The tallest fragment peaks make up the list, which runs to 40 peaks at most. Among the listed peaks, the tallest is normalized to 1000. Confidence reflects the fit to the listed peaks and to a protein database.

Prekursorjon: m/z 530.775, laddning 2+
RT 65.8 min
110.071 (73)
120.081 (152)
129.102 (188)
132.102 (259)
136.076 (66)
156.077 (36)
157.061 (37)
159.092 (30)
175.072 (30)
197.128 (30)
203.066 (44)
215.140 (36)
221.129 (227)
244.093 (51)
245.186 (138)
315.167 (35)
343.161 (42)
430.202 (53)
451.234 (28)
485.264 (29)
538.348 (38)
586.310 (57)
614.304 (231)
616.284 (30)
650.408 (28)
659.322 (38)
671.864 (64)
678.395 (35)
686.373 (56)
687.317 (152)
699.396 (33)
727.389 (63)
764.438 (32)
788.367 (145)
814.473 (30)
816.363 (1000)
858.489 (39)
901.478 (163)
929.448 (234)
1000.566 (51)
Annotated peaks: 132.10 [y1 +L]; 245.19 [y2 +L]; 858.49 [y7]; 203.07 [b2 +SD]; 430.20 [b4 +AR]; 616.28 [b5 +W]; 687.32 [b6 +A]; 816.36 [b7 +E]; 929.45 [b8 +L]; 175.07 [a2]; 659.32 [a6]; 788.37 [a7]; 485.26 [internal-ARWA]; 159.09 [W immonium]
Possible identities:
1) SDARWAELL, secure, 99%
Mods: none
Formula: C47H73N13O15
Calculated mass: 1059.5349 Da
Share of listed intensity explained: 54%
Bond coverage: 6 of 8
From protein: Ribonuclease inhibitor (RNH1, P13489)
Protein positions: 16-24
Taxon: Homo sapiens
Residues the ladder does not order: S1-D2, A3-R4

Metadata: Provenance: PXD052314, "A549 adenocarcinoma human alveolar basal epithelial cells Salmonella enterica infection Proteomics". The study's record names Escherichia coli and Homo sapiens. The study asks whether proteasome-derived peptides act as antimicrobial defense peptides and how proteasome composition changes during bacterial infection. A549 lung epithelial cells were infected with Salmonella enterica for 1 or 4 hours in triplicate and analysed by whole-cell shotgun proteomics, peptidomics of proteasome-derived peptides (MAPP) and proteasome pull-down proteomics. Conditions of this sample: strain: A549; material: cells. Proteolytic digestion was not part of the sample preparation. The fragmentation method was HCD, and the measurements were made on Orbitrap Exploris 480.